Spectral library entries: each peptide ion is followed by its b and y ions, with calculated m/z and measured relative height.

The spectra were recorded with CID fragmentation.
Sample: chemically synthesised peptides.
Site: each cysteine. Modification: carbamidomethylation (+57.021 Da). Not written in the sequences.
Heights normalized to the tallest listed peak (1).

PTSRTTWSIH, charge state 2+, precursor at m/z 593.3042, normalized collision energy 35
199.1077 = 0.02 = b2
269.1608 = 0.05 = y2
322.6718 = 0.02 = b6(2+)
356.1928 = 0.05 = y3
372.6874 = 0.01 = y6(2+)
415.7114 = 0.03 = b7(2+)
442.2408 = 0.03 = b4
450.7379 = 0.07 = y7(2+)
459.2274 = 0.04 = b8(2+)
494.2540 = 0.05 = y8(2+)
515.7695 = 0.09 = b9(2+)
542.2722 = 0.09 = y4
543.2885 = 0.09 = b5
544.7778 = 0.08 = y9(2+)
643.3198 = 0.02 = y5
644.3362 = 0.03 = b6
744.3675 = 0.02 = y6
830.4155 = 0.09 = b7
900.4686 = 0.02 = y7
917.4476 = 0.13 = b8
987.5007 = 0.03 = y8
1030.5316 = 1.00 = b9
1088.5483 = 0.01 = y9

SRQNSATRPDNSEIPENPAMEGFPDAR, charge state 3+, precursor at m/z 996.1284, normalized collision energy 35
451.2336 = 0.01 = b8(2+)
458.2358 = 0.01 = y4
557.2734 = 0.25 = b10(2+)
605.3042 = 0.02 = y5
614.2949 = 0.03 = b11(2+)
644.3110 = 0.01 = b6
657.8109 = 0.02 = b12(2+)
662.3256 = 0.06 = y6
715.8221 = 0.03 = y13(2+)
722.3322 = 0.14 = b13(2+)
745.3588 = 0.02 = b7
772.3641 = 0.03 = y14(2+)
778.8742 = 0.07 = b14(2+)
791.3682 = 0.01 = y7
827.4006 = 0.02 = b15(2+)
836.8854 = 0.02 = y15(2+)
891.9219 = 0.09 = b16(2+)
901.4598 = 0.02 = b8
922.4088 = 0.03 = y8
937.4229 = 0.02 = y17(2+)
948.9434 = 0.08 = b17(2+)
1032.9883 = 0.02 = b19(2+)
1090.4987 = 0.06 = y10
1098.5085 = 0.05 = b20(2+)
1113.5396 = 0.05 = b10
1163.0298 = 0.14 = b21(2+)
1191.5405 = 0.03 = b22(2+)
1204.5415 = 0.05 = y11
1207.5557 = 0.02 = y22(2+)
1251.0717 = 0.07 = y23(2+)
1265.0748 = 0.03 = b23(2+)
1314.6145 = 0.02 = b12
1371.1146 = 1.00 = b25(2+)
1372.1224 = 0.36 = y25(2+)
1406.6332 = 0.04 = b26(2+)
1430.6368 = 0.08 = y13
1543.7209 = 0.03 = y14
1873.8385 = 0.05 = y17

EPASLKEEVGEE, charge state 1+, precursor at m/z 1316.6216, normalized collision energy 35
498.2558 = 0.07 = b5
626.3508 = 0.11 = b6
691.2781 = 0.04 = y6
755.3934 = 0.15 = b7
819.3730 = 0.30 = y7
884.4360 = 0.31 = b8
932.4571 = 0.12 = y8
983.5044 = 0.98 = b9
1019.4891 = 0.43 = y9
1040.5259 = 0.26 = b10
1090.5262 = 0.47 = y10
1169.5685 = 1.00 = b11
1187.5790 = 0.87 = y11